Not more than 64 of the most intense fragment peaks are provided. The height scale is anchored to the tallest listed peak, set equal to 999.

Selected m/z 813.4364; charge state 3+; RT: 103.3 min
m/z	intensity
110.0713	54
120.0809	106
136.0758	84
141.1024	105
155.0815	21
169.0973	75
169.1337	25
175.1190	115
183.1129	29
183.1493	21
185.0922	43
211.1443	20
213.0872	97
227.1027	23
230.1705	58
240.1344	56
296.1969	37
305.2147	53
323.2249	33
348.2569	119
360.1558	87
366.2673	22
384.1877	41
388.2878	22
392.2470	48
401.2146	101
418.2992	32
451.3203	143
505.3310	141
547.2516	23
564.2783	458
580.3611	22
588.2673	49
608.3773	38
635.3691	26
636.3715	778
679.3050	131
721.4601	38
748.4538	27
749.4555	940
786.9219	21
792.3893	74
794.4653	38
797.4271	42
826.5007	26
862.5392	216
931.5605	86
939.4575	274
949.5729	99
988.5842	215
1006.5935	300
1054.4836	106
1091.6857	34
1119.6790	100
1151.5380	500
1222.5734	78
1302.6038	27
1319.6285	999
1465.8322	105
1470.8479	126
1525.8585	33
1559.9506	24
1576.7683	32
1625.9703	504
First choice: (+304.21)-SLMILSGLPAPDFIDYPER, confident
Precursor mass error: -0.6 ppm
Matched intensity: 80%
Cleavages seen: 17 of 18
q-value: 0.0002
Protein match: RING-type E3 ubiquitin transferase (Mid2, A0A0G2JWJ3)
Position in protein: 697-715
Observed mass: 2437.287 Da
Residues the ladder does not order: P17-E18
Peaks accounted for: 1319.6285 [y11], 749.4555 [b4], 636.3715 [b3], 1151.5380 [y9], 564.2783 [y4], 1006.5935 [b7], 939.4575 [y7], 862.5392 [b5], 988.5842 [b7-18], 505.3310 [b2], 679.3050 [y5], 175.1190 [y1], 1054.4836 [y8], 120.0809 [imm(F)], 141.1024 [int(PA-28)], 401.2146 [y3], 1119.6790 [b8], 949.5729 [b6], 213.0872 [int(PD)], 360.1558 [int(PDF)], 931.5605 [b6-18], 136.0758 [imm(Y)], 1222.5734 [y10], 169.0973 [int(PA)], 792.3893 [y6], 305.2147 [tag ion], 588.2673 [int(PDFID)], 392.2470 [b1], 185.0922 [int(PD-28)], 384.1877 [y3-17], 608.3773 [a3], 721.4601 [a4], 1091.6857 [a8], 1576.7683 [y14], 1302.6038 [y11-17], 547.2516 [y4-17], 227.1027 [int(PE)], 183.1493 [int(LP-28)], 211.1443 [int(LP)]

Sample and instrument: The sample is from Rattus norvegicus. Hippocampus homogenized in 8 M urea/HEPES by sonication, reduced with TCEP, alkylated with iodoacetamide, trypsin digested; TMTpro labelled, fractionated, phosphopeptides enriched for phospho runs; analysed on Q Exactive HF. Experimental condition: material: hippocampus; time: young adult (8 weeks old at start); tmt mix: ethanol gavage and water gavage rats; fraction: 11. The protease used was trypsin. Analysis was carried out on Q Exactive HF.